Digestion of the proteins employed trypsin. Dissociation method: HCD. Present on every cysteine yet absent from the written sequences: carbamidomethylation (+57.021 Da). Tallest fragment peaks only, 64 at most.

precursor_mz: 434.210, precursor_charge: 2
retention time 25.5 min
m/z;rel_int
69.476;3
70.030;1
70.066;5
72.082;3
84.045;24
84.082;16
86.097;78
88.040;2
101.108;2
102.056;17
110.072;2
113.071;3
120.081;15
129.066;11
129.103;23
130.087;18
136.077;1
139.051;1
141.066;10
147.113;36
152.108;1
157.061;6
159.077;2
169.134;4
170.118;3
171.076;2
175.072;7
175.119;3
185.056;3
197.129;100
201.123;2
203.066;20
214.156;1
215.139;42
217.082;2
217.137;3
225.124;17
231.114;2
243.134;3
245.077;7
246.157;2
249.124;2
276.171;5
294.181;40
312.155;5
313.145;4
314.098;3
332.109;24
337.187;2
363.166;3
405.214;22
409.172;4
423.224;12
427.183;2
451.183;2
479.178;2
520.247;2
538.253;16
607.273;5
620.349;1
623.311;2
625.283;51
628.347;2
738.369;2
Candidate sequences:
1) ELSDEFK - 50%
2) EISDEFK - 50%
Leucine and isoleucine cannot be told apart here.
Precursor neutral mass: 866.405 Da
Annotated peaks (first sequence):
  84.05 immonium E-H2O
  84.08 immonium K-NH3
  86.10 immonium L/I
  88.04 immonium D
  101.11 immonium K
  102.06 a1
  120.08 immonium F
  129.10 y1-H2O
  130.09 y1-NH3
  147.11 y1
  175.07 int SD-CO
  185.06 int SD-H2O
  201.12 int LS
  203.07 int SD
  215.14 a2
  217.08 int DE-CO
  225.12 b2-H2O
  243.13 b2
  245.08 int DE
  276.17 y2-H2O
  294.18 y2
  312.16 b3-H2O
  313.15 y5++
  314.10 int SDE-H2O
  332.11 int SDE
  405.21 y3-H2O
  423.22 y3
  427.18 b4-H2O
  479.18 int SDEF
  538.25 y4
  607.27 y5-H2O
  625.28 y5
  738.37 y6